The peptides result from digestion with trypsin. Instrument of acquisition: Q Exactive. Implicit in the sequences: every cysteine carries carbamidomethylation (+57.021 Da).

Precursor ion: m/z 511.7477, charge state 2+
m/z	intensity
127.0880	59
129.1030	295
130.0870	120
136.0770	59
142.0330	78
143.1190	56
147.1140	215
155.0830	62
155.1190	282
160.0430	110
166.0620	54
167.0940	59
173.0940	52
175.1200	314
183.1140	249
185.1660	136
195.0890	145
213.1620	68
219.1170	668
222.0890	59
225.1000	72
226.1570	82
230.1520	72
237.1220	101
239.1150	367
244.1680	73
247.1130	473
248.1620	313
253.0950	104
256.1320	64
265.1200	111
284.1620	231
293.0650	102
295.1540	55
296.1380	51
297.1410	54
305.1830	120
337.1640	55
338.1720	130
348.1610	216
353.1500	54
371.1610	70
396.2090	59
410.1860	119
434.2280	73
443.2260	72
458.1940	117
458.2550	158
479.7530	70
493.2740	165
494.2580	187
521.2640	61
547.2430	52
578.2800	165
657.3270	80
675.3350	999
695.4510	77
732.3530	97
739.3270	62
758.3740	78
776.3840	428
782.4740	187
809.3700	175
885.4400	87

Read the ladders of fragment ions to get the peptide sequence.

At charge 2+, a precursor m/z of 511.7477 gives a neutral mass of 1021.481 Da.

y ions read from the C-terminal end; the starting point is water plus a proton (19.018):
y1 147.1140: +128.0962 = K
y3 305.1830: +158.0690 = possibly A + S, or G + T (order not shown)
y4 434.2280: +129.0450 = E
y5 521.2640: +87.0360 = S
y6 578.2800: +57.0160 = G
y7 675.3350: +97.0550 = P
y8 776.3840: +101.0490 = T
Between the last y ion and the whole peptide (MH+): 246.10 = possibly M(+15.99) + V (order not shown)

From a start of one proton (1.007), the b ions read from the N-terminal end:
b2 247.1130: +246.1057 = possibly M(+15.99) + V (order not shown)
b3 348.1610: +101.0480 = T

Reading, N- to C-terminus: [246.1057 Da]TPGSE[158.0690 Da]K (unresolved stretches are given as masses).

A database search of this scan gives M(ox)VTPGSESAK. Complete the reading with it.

M(ox)V accounts for the 246.1057 gap (calc. 246.104).
SA accounts for the 158.0690 gap (calc. 158.069).
Total: 1021.475 Da calculated, 1021.481 Da from the precursor.

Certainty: almost certain, 99%
Peak labels: 675.3350 -> y7; 219.1170 -> a2; 247.1130 -> b2; 776.3840 -> y8; 129.1030 -> y1-H2O; 183.1140 -> b2-CH4SO; 284.1620 -> b3-CH4SO; 348.1610 -> b3; 147.1140 -> y1; 578.2800 -> y6; 338.1720 -> y7++; 130.0870 -> y1-NH3; 305.1830 -> y3; 458.1940 -> int. PGSES; 657.3270 -> y7-H2O; 758.3740 -> y8-H2O; 434.2280 -> y4; 479.7530 -> prec-CH4SO++; 371.1610 -> int. PGSE; 256.1320 -> int. TPG; 521.2640 -> y5